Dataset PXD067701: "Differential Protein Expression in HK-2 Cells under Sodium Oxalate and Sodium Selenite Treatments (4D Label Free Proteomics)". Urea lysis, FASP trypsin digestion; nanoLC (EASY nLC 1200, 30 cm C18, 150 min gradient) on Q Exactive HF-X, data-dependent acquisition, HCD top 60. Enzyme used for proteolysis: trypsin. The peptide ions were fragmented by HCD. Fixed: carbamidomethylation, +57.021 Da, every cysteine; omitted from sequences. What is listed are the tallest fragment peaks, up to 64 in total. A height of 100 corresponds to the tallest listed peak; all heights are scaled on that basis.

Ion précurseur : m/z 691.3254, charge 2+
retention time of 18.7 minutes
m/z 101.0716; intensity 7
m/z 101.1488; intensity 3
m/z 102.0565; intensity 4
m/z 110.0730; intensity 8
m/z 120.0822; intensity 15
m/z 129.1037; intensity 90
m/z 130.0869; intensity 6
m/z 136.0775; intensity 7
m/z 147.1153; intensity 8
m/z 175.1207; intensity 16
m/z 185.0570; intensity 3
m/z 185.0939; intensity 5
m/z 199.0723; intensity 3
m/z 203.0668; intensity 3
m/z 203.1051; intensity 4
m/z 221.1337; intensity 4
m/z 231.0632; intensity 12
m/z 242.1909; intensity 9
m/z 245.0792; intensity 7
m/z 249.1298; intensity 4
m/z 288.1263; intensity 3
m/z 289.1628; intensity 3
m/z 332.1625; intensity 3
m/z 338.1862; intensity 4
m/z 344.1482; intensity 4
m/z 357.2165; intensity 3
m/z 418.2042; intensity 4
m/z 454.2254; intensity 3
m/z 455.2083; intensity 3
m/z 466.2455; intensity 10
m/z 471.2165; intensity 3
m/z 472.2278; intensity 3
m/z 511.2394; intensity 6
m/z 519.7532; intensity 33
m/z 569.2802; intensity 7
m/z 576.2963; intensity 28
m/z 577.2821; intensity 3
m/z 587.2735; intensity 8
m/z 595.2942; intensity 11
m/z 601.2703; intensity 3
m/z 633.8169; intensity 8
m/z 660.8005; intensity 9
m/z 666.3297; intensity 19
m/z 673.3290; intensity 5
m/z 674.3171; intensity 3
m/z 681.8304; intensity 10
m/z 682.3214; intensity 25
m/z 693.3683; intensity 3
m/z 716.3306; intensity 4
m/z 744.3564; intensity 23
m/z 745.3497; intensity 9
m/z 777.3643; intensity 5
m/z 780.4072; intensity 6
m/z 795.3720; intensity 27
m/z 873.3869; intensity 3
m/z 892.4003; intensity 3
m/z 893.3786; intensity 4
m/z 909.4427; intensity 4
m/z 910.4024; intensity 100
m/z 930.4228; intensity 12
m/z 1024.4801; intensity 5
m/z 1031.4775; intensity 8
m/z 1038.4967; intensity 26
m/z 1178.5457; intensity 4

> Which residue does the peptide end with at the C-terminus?
Arginine, written R.

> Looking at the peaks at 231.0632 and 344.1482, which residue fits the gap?
The spacing of 113.0850 matches leucine or isoleucine (L/I), whose residue mass is 113.0841.

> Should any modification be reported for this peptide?
Modifications to report: none.

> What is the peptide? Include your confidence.
* DDLKDEAEQYR - confident, 99%

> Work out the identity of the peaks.
101.0716 [imm. Q], 102.0565 [imm. E], 136.0775 [imm. Y], 175.1207 [y1], 203.0668 [a2], 231.0632 [b2], 242.1909 [int(LK)], 245.0792 [int(DE)], 338.1862 [y2], 344.1482 [b3], 357.2165 [int(DLK)], 466.2455 [y3], 511.2394 [y8-NH3++], 519.7532 [y8++], 576.2963 [y9++], 577.2821 [y4-H2O], 587.2735 [b5], 595.2942 [y4], 633.8169 [y10++], 666.3297 [y5], 682.3214 [precursor-H2O++], 777.3643 [y6-H2O], 795.3720 [y6], 892.4003 [y7-H2O], 893.3786 [y7-NH3], 910.4024 [y7], 1038.4967 [y8]

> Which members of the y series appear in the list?
y1, y2, y3, y4, y5, y6, y7, y8, y9 and y10.

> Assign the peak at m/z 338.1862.
Ion: y2. m/z: 338.1862. Corresponds to the last 2 residues (YR), charge 1+.

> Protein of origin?
Splicing factor 3B subunit 1 (SF3B1, O75533), residues 855 to 865.

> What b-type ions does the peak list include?
b2, b3 and b5.